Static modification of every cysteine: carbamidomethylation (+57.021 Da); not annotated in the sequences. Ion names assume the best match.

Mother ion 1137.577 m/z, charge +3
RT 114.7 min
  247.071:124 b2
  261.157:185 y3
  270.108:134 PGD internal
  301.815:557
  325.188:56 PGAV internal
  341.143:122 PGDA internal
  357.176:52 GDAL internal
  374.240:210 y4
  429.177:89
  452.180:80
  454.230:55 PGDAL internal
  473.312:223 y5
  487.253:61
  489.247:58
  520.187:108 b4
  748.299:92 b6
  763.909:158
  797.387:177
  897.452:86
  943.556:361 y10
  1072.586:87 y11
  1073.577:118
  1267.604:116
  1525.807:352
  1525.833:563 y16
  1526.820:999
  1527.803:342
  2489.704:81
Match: N[Deamidated]MLCVEPGAVGTWQVLEPGDALEGAQTIVLGGK
Match probability: 0.75
Other contenders: NMLCVEPGAVGTWQVLEPGDALEGAQTIVLGGK at M+1 - 0.10
The 1 Da shift has two readings: isotope or deamidation.
From protein: Glucose-6-phosphate 1-epimerase (SMACR_04833, A0A8S8ZRA4)
Protein's organism: Sordaria macrospora
Precursor neutral mass: 3409.709 Da

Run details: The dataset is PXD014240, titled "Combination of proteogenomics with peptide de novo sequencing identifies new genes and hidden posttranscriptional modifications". Sample organism: Sordaria macrospora. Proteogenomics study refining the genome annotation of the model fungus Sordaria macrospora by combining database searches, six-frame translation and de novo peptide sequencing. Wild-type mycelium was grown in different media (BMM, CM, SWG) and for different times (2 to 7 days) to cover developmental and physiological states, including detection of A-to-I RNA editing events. The sample: strain: R19027 (wild type); genotype: wild type; genome: PRJNA391581; material: mycelium; time: 7 days; medium: BMM liquid medium; method: trypsin digestion, pH 8. Digest: trypsin.